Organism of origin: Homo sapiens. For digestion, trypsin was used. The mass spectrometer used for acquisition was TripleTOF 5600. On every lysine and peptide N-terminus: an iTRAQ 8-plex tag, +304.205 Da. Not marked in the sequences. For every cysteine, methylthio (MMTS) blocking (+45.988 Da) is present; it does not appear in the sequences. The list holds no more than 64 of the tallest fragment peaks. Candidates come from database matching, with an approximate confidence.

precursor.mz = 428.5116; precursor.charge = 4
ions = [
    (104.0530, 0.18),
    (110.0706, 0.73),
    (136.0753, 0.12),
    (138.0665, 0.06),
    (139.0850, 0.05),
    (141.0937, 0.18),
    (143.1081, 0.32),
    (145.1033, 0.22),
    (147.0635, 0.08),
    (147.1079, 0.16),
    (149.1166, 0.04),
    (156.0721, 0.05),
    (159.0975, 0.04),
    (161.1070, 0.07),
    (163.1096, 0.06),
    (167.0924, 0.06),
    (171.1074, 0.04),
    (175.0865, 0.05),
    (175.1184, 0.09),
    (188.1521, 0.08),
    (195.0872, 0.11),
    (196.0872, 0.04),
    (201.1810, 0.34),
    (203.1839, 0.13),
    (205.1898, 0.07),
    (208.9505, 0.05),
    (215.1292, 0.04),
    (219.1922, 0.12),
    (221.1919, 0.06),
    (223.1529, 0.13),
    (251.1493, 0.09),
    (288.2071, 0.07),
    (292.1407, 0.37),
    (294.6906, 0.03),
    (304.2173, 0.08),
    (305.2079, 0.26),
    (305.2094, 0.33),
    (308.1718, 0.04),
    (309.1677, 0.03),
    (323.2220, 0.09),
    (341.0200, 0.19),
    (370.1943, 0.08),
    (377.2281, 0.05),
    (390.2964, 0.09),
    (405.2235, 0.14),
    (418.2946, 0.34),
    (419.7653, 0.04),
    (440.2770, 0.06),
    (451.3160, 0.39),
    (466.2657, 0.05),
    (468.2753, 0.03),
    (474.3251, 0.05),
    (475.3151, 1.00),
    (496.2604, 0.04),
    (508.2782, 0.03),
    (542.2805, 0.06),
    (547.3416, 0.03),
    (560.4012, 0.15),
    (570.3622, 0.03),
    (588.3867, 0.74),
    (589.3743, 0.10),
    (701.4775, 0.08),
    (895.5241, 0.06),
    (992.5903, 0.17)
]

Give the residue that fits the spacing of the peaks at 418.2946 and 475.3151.
The spacing of 57.0205 matches glycine (G), whose residue mass is 57.0215.

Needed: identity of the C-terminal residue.
Residue: lysine (K).

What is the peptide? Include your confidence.
IGIMPGHIHK - very strong, 99%

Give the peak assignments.
475.32 (b2); 110.07 (imm(H)); 451.32 (y1); 292.14 (internal-PGH); 418.29 (b1); 305.21 (cleaved tag); 104.05 (imm(M)); 992.59 (y6); 560.40 (a3); 405.22 (internal-PGHI); 223.15 (internal-HI-CO); 195.09 (internal-GH); 251.15 (internal-HI); 390.30 (a1); 167.09 (internal-GH-CO); 542.28 (internal-PGHIH); 308.17 (internal-GHI); 419.77 (y4²⁺); 570.36 (y2-H2O); 294.69 (y2²⁺)

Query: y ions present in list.
y1, y2, y4 and y6.

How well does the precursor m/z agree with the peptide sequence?
The theoretical value, m/z 428.5129, yields a relative error of -3.0 ppm.